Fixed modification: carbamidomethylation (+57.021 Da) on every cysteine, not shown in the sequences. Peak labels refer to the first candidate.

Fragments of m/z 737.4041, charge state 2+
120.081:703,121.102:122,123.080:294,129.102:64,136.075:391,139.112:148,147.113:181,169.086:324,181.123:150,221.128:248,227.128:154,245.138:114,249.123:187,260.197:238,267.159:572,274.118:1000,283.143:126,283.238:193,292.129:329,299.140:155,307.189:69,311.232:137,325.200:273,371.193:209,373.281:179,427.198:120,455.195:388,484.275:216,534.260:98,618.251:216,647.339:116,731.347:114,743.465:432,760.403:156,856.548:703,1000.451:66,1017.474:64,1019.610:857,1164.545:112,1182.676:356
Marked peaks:
m/z 147.113: y1 +K
m/z 260.197: y2 +L
m/z 373.281: y3 +I
m/z 743.465: y6 +EQL
m/z 856.548: y7 +L
m/z 1019.610: y8 +Y
m/z 1182.676: y9 +Y
m/z 292.129: b2 +(+43.01)-TF
m/z 455.195: b3 +Y
m/z 618.251: b4 +Y
m/z 731.347: b5 +L
m/z 129.102: y1-18
m/z 274.118: b2-18
m/z 427.198: a3
m/z 371.193: LEQ internal
m/z 484.275: LEQL internal
m/z 120.081: Imm-F
m/z 136.075: Imm-Y
Potential peptides:
1. (+43.01)-TFYYLEQLILK | 0.99
Mass error: +1.4 ppm | Protein match: 60S ribosomal export protein NMD3 (NMD3, Q96D46) | Organism: Homo sapiens | Residues the ladder does not order: T1-F2, E6-L8

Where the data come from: Material from Homo sapiens was analysed. Recorded for this sample: run type: fraction series; strain: HEK293; material: cells; fraction: 05. Enzyme: trypsin. The spectra were recorded with HCD fragmentation.